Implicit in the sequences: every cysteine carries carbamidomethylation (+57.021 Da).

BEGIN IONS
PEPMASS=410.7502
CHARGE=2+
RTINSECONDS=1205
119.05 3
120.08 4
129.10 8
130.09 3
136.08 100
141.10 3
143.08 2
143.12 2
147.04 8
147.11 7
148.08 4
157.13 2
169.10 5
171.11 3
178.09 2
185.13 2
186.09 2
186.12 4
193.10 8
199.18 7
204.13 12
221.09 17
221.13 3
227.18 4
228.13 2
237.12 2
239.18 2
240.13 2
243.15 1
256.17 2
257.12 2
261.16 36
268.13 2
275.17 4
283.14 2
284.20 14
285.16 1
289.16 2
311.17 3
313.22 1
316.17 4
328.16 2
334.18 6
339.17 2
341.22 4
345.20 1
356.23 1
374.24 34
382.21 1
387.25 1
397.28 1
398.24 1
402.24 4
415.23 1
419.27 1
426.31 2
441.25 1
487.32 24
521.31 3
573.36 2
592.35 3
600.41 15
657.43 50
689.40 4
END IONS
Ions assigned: 129.10 -> y1-H2O | 130.09 -> y1-NH3 | 136.08 -> immonium Y | 143.12 -> internal GL-CO | 147.11 -> y1 | 171.11 -> internal GL | 186.12 -> y2-H2O | 193.10 -> a2 | 199.18 -> internal LL-CO | 204.13 -> y2 | 221.09 -> b2 | 227.18 -> internal LL | 228.13 -> internal LGG | 243.15 -> y3-H2O | 261.16 -> y3 | 284.20 -> internal GLL | 316.17 -> b3-H2O | 334.18 -> b3 | 341.22 -> internal LLGG | 356.23 -> y4-H2O | 374.24 -> y4 | 397.28 -> internal GLLL | 402.24 -> precursor-NH3++ | 487.32 -> y5 | 600.41 -> y6 | 657.43 -> y7
Candidates:
* YGLLLGGK (almost certain)
PTMs: none
Chemical formula: C39H65N9O10
Theoretical neutral mass: 819.4854 Da
Share of listed intensity explained: 80%
Protein: Geranyltranstransferase (VC_0890, Q9KTL2)
Position in protein: 36-43
Observed mass: 819.486 Da
Order not fixed by the main ion series: none
Further peaks fit a co-eluting peptide: IAAANVPAFVAGK, charge 3, m/z 410.24; its peaks: 185.13 -> b2 | 256.17 -> b3 | 275.17 -> y3 | 441.25 -> b5 | 521.31 -> y5 | 592.35 -> y6 | 689.40 -> y7

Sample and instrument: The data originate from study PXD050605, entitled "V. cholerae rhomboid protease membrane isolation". The sample was sourced from Vibrio cholerae O1 biovar El Tor str. N16961. The protease here was trypsin. Acquisition was done on Orbitrap Fusion Lumos.